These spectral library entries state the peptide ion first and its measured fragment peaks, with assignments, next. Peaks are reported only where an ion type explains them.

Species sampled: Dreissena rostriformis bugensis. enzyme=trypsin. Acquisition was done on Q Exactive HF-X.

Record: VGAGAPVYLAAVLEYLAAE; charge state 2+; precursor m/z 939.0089
m/z = 102.056; ab = 0.07; id = E immonium / m/z = 136.076; ab = 1.00; id = Y immonium
m/z = 143.081; ab = 0.07; id = AA internal / m/z = 148.061; ab = 0.25; id = y1
m/z = 185.129; ab = 0.08; id = LA internal / m/z = 219.097; ab = 0.26; id = y2
m/z = 243.134; ab = 0.25; id = LE internal / m/z = 249.161; ab = 0.10; id = YL-CO internal
m/z = 256.166; ab = 0.07; id = LAA internal / m/z = 257.125; ab = 0.24; id = GAGA internal
m/z = 277.155; ab = 0.13; id = YL internal / m/z = 290.136; ab = 0.08; id = y3
m/z = 328.199; ab = 0.22; id = a5 / m/z = 342.203; ab = 0.06; id = VLE internal
m/z = 348.192; ab = 0.13; id = YLA internal / m/z = 356.193; ab = 0.27; id = b5
m/z = 360.193; ab = 0.09; id = PVY internal / m/z = 406.197; ab = 0.14; id = LEY internal
m/z = 473.276; ab = 0.08; id = PVYL internal / m/z = 544.312; ab = 0.09; id = PVYLA internal
m/z = 552.316; ab = 0.06; id = b7 / m/z = 615.351; ab = 0.19; id = PVYLAA internal
m/z = 715.389; ab = 0.13; id = b8 / m/z = 828.468; ab = 0.12; id = b9
m/z = 899.508; ab = 0.10; id = b10 / m/z = 970.538; ab = 0.32; id = b11
m/z = 1069.604; ab = 0.44; id = b12 / m/z = 1182.692; ab = 0.07; id = b13
m/z = 1311.734; ab = 0.25; id = b14
Conf.: firm, 99%

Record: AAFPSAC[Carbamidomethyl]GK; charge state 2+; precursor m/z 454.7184
m/z = 115.087; ab = 0.10; id = a2 / m/z = 120.081; ab = 1.00; id = F immonium
m/z = 129.102; ab = 0.26; id = y1-H2O / m/z = 130.087; ab = 0.06; id = y1-NH3
m/z = 143.082; ab = 0.11; id = b2 / m/z = 147.113; ab = 0.10; id = y1
m/z = 159.076; ab = 0.03; id = SA internal / m/z = 185.092; ab = 0.04; id = PS internal
m/z = 204.134; ab = 0.05; id = y2 / m/z = 217.134; ab = 0.04; id = FP-CO internal
m/z = 245.128; ab = 0.06; id = FP internal / m/z = 256.129; ab = 0.04; id = PSA internal
m/z = 310.147; ab = 0.38; id = y6++ / m/z = 364.163; ab = 0.13; id = y3
m/z = 416.158; ab = 0.06; id = PSAC[Carbamidomethyl] internal / m/z = 435.202; ab = 0.11; id = y4
m/z = 522.233; ab = 0.26; id = y5 / m/z = 619.286; ab = 0.62; id = y6
m/z = 766.357; ab = 0.07; id = y7
Conf.: firm, 99%